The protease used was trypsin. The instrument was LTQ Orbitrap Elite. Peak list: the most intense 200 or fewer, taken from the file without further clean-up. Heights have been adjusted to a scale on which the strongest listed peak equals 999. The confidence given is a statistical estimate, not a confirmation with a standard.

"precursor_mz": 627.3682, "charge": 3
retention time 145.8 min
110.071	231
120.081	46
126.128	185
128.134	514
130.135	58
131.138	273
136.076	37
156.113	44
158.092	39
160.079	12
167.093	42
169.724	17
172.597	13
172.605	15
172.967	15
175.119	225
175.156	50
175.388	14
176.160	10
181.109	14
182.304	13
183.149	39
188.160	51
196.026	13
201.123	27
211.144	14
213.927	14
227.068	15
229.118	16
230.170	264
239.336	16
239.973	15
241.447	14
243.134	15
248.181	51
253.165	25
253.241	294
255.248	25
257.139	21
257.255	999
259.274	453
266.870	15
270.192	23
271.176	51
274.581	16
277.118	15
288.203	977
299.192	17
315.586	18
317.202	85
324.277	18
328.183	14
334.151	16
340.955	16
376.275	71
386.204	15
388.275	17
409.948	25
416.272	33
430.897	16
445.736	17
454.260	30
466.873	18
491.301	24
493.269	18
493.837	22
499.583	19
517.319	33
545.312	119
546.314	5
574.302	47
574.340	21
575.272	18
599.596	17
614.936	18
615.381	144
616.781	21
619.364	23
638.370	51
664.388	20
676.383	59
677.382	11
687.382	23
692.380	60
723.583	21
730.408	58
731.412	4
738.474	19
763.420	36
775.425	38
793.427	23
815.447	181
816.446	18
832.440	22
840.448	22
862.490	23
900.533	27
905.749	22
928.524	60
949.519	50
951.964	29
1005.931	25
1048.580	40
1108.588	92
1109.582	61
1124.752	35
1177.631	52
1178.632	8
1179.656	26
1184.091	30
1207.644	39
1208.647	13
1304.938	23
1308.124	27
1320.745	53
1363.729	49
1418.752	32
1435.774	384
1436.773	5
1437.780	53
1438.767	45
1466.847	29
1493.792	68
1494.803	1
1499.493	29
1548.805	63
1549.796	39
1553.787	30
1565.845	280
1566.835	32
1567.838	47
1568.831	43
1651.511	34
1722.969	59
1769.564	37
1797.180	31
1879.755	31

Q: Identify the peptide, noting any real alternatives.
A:
1) [TMT6plex]-SVEFTK[TMT6plex]DVLDLR (prob. 99%)

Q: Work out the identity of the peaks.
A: 288.203 is y2 | 128.134 is tag reporter | 131.138 is tag reporter | 230.170 is intact tag | 175.119 is y1 | 126.128 is tag reporter | 615.381 is y5 | 545.312 is b3 | 317.202 is b1 | 692.380 is b4 | 730.408 is y6 | 130.135 is tag reporter | 271.176 is y2-17 | 120.081 is Imm-F | 158.092 is y1-17 | 775.425 is b5-18 | 416.272 is b2 | 517.319 is a3 | 793.427 is b5 | 270.192 is y2-18 | 574.340 is internal TK[TMT6plex]D | 664.388 is a4 | 299.192 is y5-18^2 | 388.275 is a2 | 386.204 is y3-17 | 546.314 is b3 isotope | 731.412 is y6 isotope